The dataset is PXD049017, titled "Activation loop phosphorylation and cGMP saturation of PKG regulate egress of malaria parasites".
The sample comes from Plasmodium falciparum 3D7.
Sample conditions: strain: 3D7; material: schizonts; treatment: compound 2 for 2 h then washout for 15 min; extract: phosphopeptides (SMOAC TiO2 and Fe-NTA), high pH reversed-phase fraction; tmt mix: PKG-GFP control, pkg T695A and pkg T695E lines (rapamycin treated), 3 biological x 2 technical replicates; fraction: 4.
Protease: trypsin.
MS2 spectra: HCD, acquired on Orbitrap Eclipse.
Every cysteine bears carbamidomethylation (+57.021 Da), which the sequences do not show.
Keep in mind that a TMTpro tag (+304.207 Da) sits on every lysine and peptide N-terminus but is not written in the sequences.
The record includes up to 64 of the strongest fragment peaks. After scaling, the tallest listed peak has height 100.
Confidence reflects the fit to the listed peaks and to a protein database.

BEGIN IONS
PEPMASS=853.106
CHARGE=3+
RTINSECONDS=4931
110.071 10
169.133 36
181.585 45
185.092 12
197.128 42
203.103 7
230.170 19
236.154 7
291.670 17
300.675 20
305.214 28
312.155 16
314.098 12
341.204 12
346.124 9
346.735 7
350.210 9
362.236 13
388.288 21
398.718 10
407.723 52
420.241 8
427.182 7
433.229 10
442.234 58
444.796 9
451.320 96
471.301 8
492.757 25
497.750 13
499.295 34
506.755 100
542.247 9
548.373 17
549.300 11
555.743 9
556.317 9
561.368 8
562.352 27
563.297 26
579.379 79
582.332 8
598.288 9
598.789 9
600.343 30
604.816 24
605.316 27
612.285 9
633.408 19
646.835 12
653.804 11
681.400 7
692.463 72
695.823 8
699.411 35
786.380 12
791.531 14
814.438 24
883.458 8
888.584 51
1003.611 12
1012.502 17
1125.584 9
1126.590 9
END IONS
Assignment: GHTVDS[Phospho]ELTTEDPVIQK (almost certain)
Modified residues: phosphorylation on S6
Chemical formula: C95[13C]14H180N23[15N]4O40P
Theoretical neutral mass: 2556.2970 Da
Matched intensity: 77%
Cleavages seen: 13 of 16
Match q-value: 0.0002
Protein: Uncharacterized protein (PF3D7_0108300, Q8I259)
Species: Plasmodium falciparum
Measured neutral mass: 2556.296 Da
Order not fixed by the main ion series: S6-E7, T9-E11
Assignments:
| m/z | ion |
|---|---|
| 110.071 | H immonium |
| 169.133 | internal-PV-CO |
| 185.092 | internal-TT-H2O |
| 197.128 | internal-PV |
| 203.103 | internal-TT |
| 291.670 | b3-H2O 2+ |
| 300.675 | b3 2+ |
| 305.214 | tag ion |
| 312.155 | internal-DPV |
| 341.204 | b4-H2O 2+ |
| 346.124 | internal-TED |
| 346.735 | y3 2+ |
| 350.210 | b4 2+ |
| 362.236 | b1 |
| 398.718 | b5-H2O 2+ |
| 407.723 | b5 2+ |
| 442.234 | b6-H3PO4 2+ |
| 444.796 | y5 2+ |
| 451.320 | y1 |
| 471.301 | a2 |
| 499.295 | b2 |
| 506.755 | b7-H3PO4 2+ |
| 555.743 | b7 2+ |
| 561.368 | y2-H2O |
| 562.352 | y2-NH3 |
| 563.297 | b8-H3PO4 2+ |
| 579.379 | y2 |
| 582.332 | b3-H2O |
| 600.343 | b3 |
| 612.285 | b8 2+ |
| 653.804 | b9-H2O 2+ |
| 681.400 | b4-H2O |
| 692.463 | y3 |
| 699.411 | b4 |
| 786.380 | b12-H3PO4 2+ |
| 791.531 | y4 |
| 814.438 | b5 |
| 883.458 | b6-H3PO4 |
| 888.584 | y5 |
| 1003.611 | y6 |
| 1012.502 | b7-H3PO4 |
| 1125.584 | b8-H3PO4 |
| 1126.590 | b8-H3PO4 isotope |